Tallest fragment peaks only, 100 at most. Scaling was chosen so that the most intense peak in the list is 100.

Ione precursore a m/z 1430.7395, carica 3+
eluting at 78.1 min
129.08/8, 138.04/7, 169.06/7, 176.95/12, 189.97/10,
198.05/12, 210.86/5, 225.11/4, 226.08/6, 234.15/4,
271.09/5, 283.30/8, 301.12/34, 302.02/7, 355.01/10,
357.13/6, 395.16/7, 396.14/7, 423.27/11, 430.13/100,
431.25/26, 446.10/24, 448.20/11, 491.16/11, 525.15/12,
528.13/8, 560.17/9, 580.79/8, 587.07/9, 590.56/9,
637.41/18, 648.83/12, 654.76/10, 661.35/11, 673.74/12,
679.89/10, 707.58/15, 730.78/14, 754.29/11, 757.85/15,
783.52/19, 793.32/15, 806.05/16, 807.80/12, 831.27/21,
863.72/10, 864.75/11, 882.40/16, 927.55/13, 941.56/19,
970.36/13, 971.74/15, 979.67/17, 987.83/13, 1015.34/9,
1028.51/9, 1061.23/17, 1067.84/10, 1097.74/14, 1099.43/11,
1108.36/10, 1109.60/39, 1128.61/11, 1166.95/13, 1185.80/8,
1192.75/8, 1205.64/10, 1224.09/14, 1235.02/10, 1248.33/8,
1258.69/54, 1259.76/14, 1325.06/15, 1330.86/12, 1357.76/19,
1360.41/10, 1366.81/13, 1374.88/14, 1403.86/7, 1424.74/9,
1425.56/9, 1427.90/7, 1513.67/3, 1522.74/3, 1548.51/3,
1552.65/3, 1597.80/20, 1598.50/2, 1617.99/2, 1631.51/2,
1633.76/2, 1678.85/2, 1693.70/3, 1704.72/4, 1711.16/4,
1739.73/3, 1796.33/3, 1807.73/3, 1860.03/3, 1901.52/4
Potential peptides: not identified
Neutral mass: 4289.197 Da

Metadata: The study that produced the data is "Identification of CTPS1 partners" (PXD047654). Source organism: Homo sapiens. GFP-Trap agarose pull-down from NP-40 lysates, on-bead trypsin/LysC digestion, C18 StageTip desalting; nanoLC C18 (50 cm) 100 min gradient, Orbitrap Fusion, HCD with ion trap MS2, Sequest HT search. Experimental condition: strain: HEK293T; material: cells; extract: GFP-Trap immunoprecipitate, on-bead tryptic digest. Digestion: trypsin. Tandem mass spectra were obtained on Orbitrap Fusion by means of HCD fragmentation. Fragment tolerance: 0.5 m/z.